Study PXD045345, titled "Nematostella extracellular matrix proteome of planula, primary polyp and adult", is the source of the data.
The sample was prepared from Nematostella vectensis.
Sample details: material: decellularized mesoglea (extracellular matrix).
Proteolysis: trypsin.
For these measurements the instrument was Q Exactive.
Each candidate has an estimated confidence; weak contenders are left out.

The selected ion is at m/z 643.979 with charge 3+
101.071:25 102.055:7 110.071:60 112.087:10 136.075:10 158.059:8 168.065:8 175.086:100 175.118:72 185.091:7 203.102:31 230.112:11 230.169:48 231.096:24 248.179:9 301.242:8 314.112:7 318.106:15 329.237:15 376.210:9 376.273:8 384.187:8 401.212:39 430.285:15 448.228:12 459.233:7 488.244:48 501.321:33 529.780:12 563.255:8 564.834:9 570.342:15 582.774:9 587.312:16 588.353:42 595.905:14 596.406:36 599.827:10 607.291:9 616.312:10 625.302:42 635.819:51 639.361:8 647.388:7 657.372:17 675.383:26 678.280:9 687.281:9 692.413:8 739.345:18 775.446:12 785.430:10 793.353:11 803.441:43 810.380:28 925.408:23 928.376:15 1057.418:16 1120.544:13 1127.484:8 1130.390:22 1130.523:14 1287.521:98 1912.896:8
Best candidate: [TMT6plex]-VTASSQW[Oxidation]DANHSPER
Confidence: 0.90
Formula: C78[13C]4H125N24[15N]O29
Explained intensity: 54%
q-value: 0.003
Observed mass: 1928.915 Da
Peak labels: immonium Q at 101.071, immonium E at 102.055, immonium H at 110.071, immonium R-NH3 at 112.087, y1 at 175.118, int. SP at 185.091, cleaved tag at 230.169, a1 at 301.242, int. W[Oxidation]D at 318.106, b1 at 329.237, y3-NH3 at 384.187, y3 at 401.212, b2 at 430.285, y4 at 488.244, b3 at 501.321, b4-H2O at 570.342, b4 at 588.353, y5-H2O at 607.291, y5 at 625.302, a5 at 647.388, b5-H2O at 657.372, b5 at 675.383, y6 at 739.345, a6 at 775.446, b6-H2O at 785.430, y7-NH3 at 793.353, b6 at 803.441, y7 at 810.380, y8 at 925.408, b8 at 1120.544, y9 at 1127.484